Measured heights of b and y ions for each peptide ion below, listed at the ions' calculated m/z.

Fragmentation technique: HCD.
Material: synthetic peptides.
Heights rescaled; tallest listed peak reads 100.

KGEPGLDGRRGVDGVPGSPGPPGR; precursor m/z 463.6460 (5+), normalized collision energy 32
moz = 867.948 abundance = 5.0 assignment = b18^2
moz = 824.432 abundance = 20.0 assignment = b17^2
moz = 747.395 abundance = 21.0 assignment = b15^2
moz = 724.374 abundance = 2.0 assignment = y8
moz = 702.871 abundance = 2.0 assignment = y15^2
moz = 697.860 abundance = 7.0 assignment = b14^2
moz = 697.352 abundance = 17.0 assignment = b7
moz = 669.350 abundance = 23.0 assignment = b13^2
moz = 667.352 abundance = 10.0 assignment = y7
moz = 630.326 abundance = 5.0 assignment = b20^3
moz = 596.309 abundance = 4.0 assignment = y13^2
moz = 582.325 abundance = 3.0 assignment = b6
moz = 580.320 abundance = 33.0 assignment = y6
moz = 578.968 abundance = 34.0 assignment = b18^3
moz = 549.957 abundance = 39.0 assignment = b17^3
moz = 530.950 abundance = 6.0 assignment = b16^3
moz = 498.599 abundance = 29.0 assignment = b15^3
moz = 489.262 abundance = 14.0 assignment = y11^2
moz = 483.267 abundance = 100.0 assignment = y5
moz = 469.241 abundance = 1.0 assignment = b5
moz = 465.576 abundance = 7.0 assignment = b14^3
moz = 446.569 abundance = 5.0 assignment = b13^3
moz = 426.246 abundance = 82.0 assignment = y4
moz = 334.180 abundance = 1.0 assignment = y7^2
moz = 329.193 abundance = 72.0 assignment = y3
moz = 315.166 abundance = 7.0 assignment = b3
moz = 291.666 abundance = 6.0 assignment = b6^2
moz = 290.664 abundance = 92.0 assignment = y6^2
moz = 242.137 abundance = 1.0 assignment = y5^2
moz = 232.140 abundance = 3.0 assignment = y2
moz = 213.627 abundance = 57.0 assignment = y4^2
moz = 186.124 abundance = 3.0 assignment = b2
moz = 175.119 abundance = 21.0 assignment = y1

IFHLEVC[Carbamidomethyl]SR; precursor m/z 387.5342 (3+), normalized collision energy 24
moz = 763.377 abundance = 49.0 assignment = y6
moz = 739.414 abundance = 3.0 assignment = b6
moz = 650.293 abundance = 21.0 assignment = y5
moz = 640.345 abundance = 20.0 assignment = b5
moz = 524.256 abundance = 100.0 assignment = y8^2
moz = 521.250 abundance = 24.0 assignment = y4
moz = 511.303 abundance = 5.0 assignment = b4
moz = 450.721 abundance = 37.0 assignment = y7^2
moz = 422.182 abundance = 53.0 assignment = y3
moz = 398.219 abundance = 27.0 assignment = b3
moz = 320.676 abundance = 7.0 assignment = b5^2
moz = 262.151 abundance = 18.0 assignment = y2
moz = 261.129 abundance = 3.0 assignment = y4^2
moz = 211.594 abundance = 5.0 assignment = y3^2
moz = 175.119 abundance = 4.0 assignment = y1

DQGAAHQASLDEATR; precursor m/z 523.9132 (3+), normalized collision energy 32
moz = 1127.544 abundance = 3.0 assignment = y10
moz = 990.485 abundance = 36.0 assignment = y9
moz = 866.375 abundance = 5.0 assignment = b9
moz = 862.427 abundance = 46.0 assignment = y8
moz = 791.389 abundance = 34.0 assignment = y7
moz = 779.343 abundance = 2.0 assignment = b8
moz = 708.306 abundance = 2.0 assignment = b7
moz = 704.357 abundance = 18.0 assignment = y6
moz = 663.823 abundance = 100.0 assignment = y13^2
moz = 635.313 abundance = 7.0 assignment = y12^2
moz = 599.794 abundance = 14.0 assignment = y11^2
moz = 591.273 abundance = 56.0 assignment = y5
moz = 580.247 abundance = 3.0 assignment = b6
moz = 564.276 abundance = 37.0 assignment = y10^2
moz = 476.246 abundance = 35.0 assignment = y4
moz = 347.204 abundance = 19.0 assignment = y3
moz = 301.114 abundance = 7.0 assignment = b3
moz = 276.167 abundance = 6.0 assignment = y2
moz = 244.093 abundance = 29.0 assignment = b2
moz = 175.119 abundance = 6.0 assignment = y1

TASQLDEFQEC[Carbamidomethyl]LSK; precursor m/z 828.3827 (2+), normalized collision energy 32
moz = 1396.641 abundance = 9.0 assignment = y11
moz = 1268.583 abundance = 89.0 assignment = y10
moz = 1155.499 abundance = 100.0 assignment = y9
moz = 1040.472 abundance = 40.0 assignment = y8
moz = 911.429 abundance = 51.0 assignment = y7
moz = 764.361 abundance = 52.0 assignment = y6
moz = 636.302 abundance = 37.0 assignment = y5
moz = 507.260 abundance = 47.0 assignment = y4
moz = 501.267 abundance = 15.0 assignment = b5
moz = 388.183 abundance = 20.0 assignment = b4
moz = 347.229 abundance = 14.0 assignment = y3
moz = 260.124 abundance = 8.0 assignment = b3
moz = 234.145 abundance = 37.0 assignment = y2
moz = 173.092 abundance = 69.0 assignment = b2
moz = 147.113 abundance = 23.0 assignment = y1

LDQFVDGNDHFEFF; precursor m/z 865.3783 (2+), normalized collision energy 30
moz = 1373.580 abundance = 15.0 assignment = y11
moz = 1226.511 abundance = 38.0 assignment = y10
moz = 1141.491 abundance = 7.0 assignment = b10
moz = 1127.443 abundance = 43.0 assignment = y9
moz = 1012.416 abundance = 20.0 assignment = y8
moz = 726.325 abundance = 8.0 assignment = y5
moz = 603.314 abundance = 6.0 assignment = b5
moz = 504.245 abundance = 26.0 assignment = b4
moz = 357.177 abundance = 100.0 assignment = b3
moz = 313.155 abundance = 37.0 assignment = y2
moz = 229.118 abundance = 36.0 assignment = b2
moz = 166.086 abundance = 19.0 assignment = y1

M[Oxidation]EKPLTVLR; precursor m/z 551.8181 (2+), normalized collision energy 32
moz = 955.594 abundance = 3.0 assignment = y8
moz = 826.551 abundance = 11.0 assignment = y7
moz = 698.456 abundance = 100.0 assignment = y6
moz = 601.403 abundance = 4.0 assignment = y5
moz = 488.319 abundance = 5.0 assignment = y4
moz = 413.779 abundance = 10.0 assignment = y7^2
moz = 405.180 abundance = 3.0 assignment = b3
moz = 387.271 abundance = 1.0 assignment = y3
moz = 349.732 abundance = 6.0 assignment = y6^2
moz = 288.203 abundance = 1.0 assignment = y2
moz = 277.085 abundance = 10.0 assignment = b2
moz = 175.119 abundance = 6.0 assignment = y1

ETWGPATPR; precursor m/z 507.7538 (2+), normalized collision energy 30
moz = 784.410 abundance = 37.0 assignment = y7
moz = 598.331 abundance = 100.0 assignment = y6
moz = 541.309 abundance = 80.0 assignment = y5
moz = 474.198 abundance = 2.0 assignment = b4
moz = 444.257 abundance = 8.0 assignment = y4
moz = 392.709 abundance = 7.0 assignment = y7^2
moz = 373.219 abundance = 12.0 assignment = y3
moz = 299.669 abundance = 3.0 assignment = y6^2
moz = 272.172 abundance = 21.0 assignment = y2
moz = 271.158 abundance = 29.0 assignment = y5^2
moz = 231.098 abundance = 6.0 assignment = b2
moz = 175.119 abundance = 4.0 assignment = y1

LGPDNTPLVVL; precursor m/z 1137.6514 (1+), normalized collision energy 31
moz = 1006.557 abundance = 35.8 assignment = b10
moz = 967.546 abundance = 16.4 assignment = y9
moz = 907.488 abundance = 61.2 assignment = b9
moz = 808.420 abundance = 32.8 assignment = b8
moz = 695.336 abundance = 17.9 assignment = b7
moz = 641.423 abundance = 16.4 assignment = y6
moz = 598.283 abundance = 76.1 assignment = b6
moz = 540.376 abundance = 100.0 assignment = y5
moz = 497.235 abundance = 19.4 assignment = b5
moz = 383.193 abundance = 17.9 assignment = b4
moz = 268.166 abundance = 9.0 assignment = b3
moz = 231.170 abundance = 9.0 assignment = y2